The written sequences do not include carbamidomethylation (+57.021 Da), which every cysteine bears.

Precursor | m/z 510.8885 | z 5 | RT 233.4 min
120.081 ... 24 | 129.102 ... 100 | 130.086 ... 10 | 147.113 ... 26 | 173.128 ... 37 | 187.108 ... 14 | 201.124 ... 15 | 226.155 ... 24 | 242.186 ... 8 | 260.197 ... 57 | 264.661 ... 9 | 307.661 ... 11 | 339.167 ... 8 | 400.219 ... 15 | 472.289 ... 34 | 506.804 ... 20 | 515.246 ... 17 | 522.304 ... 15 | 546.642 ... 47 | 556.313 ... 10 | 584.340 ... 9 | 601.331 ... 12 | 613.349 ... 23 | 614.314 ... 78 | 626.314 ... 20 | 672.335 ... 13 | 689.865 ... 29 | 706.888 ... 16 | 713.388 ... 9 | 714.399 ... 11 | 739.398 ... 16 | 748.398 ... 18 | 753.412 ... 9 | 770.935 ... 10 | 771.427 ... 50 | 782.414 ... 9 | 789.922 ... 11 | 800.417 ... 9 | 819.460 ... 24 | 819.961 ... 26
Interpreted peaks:
129.102	y1-H2O
130.086	y1-NH3
147.113	y1
173.128	internal SL-CO
187.108	internal VS
201.124	internal SL
226.155	internal PK
242.186	y2-H2O
260.197	y2
307.661	b6^2
400.219	b4
506.804	y9^2
546.642	y15^3
584.340	y16^3
613.349	y17^3
614.314	b6
626.314	internal PKVEGD
706.888	y13^2
713.388	b7
714.399	y6
753.412	y7-H2O
770.935	y14^2
771.427	y7
800.417	b8
819.460	y15^2
819.961	y15^2 iso1
First choice: VKGDVDVSLPKVEGDLKGPEIDIK
Confidence in the match: 0.99
PTMs: none; Elemental formula: C113H192N28O38; Species: Homo sapiens; Measured neutral mass: 2549.406 Da; Order not shown by the fragments: V1-D4, V5-D6, V12-D15, L16-K17, P19-D22

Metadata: Organism: Homo sapiens. Sample details: strain: HCC1937; material: cells; extract: HLA class I bound peptides (immunoprecipitation); method: Q Exactive. Fragmentation: HCD.